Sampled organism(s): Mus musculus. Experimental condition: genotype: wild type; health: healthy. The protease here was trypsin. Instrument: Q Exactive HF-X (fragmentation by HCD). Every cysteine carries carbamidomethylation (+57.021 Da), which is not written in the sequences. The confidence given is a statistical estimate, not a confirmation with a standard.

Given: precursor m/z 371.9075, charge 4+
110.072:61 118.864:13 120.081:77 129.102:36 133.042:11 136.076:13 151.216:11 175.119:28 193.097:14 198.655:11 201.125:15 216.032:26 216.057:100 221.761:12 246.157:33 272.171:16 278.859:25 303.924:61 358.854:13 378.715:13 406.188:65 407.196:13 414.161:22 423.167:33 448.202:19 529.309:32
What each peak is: y1 = 175.12; y2 = 246.16; y3 = 406.19; b6++ = 423.17; b6-H2O++ = 414.16; imm. H = 110.07; imm. F = 120.08; imm. C(cam) = 133.04
Matches:
* HWHHSCFSCAR, probability 0.90
Molecular formula: C63H85N23O16S2; Monoisotopic mass: 1483.5986 Da; Explained intensity: 43%; Backbone bonds with an ion: 4 of 10; Taxon: Mus musculus; Measured neutral mass: 1483.601 Da